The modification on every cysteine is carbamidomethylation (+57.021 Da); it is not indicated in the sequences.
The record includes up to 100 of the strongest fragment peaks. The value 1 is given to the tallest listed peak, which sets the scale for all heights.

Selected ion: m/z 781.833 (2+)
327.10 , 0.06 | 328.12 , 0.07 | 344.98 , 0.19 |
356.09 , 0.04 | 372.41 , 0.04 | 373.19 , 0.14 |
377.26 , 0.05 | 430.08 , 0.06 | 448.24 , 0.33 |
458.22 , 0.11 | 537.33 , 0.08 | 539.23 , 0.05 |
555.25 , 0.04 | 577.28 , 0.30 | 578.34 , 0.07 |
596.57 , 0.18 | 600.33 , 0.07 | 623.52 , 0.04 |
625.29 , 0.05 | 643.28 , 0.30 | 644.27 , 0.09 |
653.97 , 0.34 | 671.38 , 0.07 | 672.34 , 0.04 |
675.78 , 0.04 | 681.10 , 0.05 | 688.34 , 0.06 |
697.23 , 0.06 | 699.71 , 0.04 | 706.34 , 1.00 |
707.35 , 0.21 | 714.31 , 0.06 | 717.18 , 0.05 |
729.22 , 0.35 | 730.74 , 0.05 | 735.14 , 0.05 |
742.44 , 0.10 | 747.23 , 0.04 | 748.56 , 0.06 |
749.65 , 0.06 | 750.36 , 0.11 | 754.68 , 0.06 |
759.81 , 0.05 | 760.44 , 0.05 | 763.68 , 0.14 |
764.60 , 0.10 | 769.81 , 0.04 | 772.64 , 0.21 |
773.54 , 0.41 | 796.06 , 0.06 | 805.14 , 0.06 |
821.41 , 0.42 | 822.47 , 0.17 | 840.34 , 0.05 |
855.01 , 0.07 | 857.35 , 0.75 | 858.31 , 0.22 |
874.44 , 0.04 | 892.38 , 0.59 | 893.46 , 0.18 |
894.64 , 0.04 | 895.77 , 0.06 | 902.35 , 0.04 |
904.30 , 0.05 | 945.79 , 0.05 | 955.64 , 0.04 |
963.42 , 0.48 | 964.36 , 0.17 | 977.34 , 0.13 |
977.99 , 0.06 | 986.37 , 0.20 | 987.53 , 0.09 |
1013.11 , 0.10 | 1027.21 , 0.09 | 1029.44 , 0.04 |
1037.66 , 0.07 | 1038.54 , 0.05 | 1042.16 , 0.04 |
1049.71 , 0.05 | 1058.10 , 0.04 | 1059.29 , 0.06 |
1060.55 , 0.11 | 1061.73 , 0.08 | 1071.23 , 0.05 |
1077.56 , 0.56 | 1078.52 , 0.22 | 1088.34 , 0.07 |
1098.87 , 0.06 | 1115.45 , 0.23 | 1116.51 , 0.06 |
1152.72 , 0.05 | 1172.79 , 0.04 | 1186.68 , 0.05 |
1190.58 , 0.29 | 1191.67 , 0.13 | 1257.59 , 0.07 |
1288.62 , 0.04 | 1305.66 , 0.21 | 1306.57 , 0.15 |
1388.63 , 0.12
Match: M[+15.9949]QD[-18.0106]LNAADEEAAMR, probability 0.75
Observed mass: 1561.651 Da
Assigned peaks: 706.34 -> y6, 857.35 -> b8, 892.38 -> y8, 1077.56 -> y10, 963.42 -> y9, 821.41 -> y7, 448.24 -> y4, 643.28 -> a6, 577.28 -> y5, 1190.58 -> y11, 1115.45 -> b10, 858.31 -> b8 iso1, 1078.52 -> y10 iso1, 707.35 -> y6 iso1, 772.64 -> precursor-H2O(2+), 986.37 -> b9, 893.46 -> y8 iso1, 964.36 -> y9 iso1, 822.47 -> y7 iso1, 373.19 -> b3, 1191.67 -> y11 iso1, 1388.63 -> b13, 458.22 -> a4, 742.44 -> b7, 987.53 -> b9 iso1, 671.38 -> b6, 1257.59 -> b12, 578.34 -> y5 iso1, 600.33 -> b5, 688.34 -> y6-H2O, 714.31 -> a7, 1116.51 -> b10 iso1, 377.26 -> y3, 840.34 -> b8-NH3, 539.23 -> y10(2+), 672.34 -> b6 iso1, 356.09 -> b3-NH3, 874.44 -> y8-H2O

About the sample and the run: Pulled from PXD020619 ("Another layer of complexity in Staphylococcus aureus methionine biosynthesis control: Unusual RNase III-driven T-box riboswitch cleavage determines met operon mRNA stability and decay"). The sample was prepared from Staphylococcus aureus subsp. aureus str. Newman. Sample details: strain: Newman; material: cells; medium: chemically defined medium without methionine; treatment: methionine addition after methionine deprivation; dose: 10 mM methionine; time: 60 min after methionine addition; method: Orbitrap Elite, label-free. enzyme=trypsin. Fragmentation used: CID. Fragment masses are of low resolution, good to about 0.5 m/z.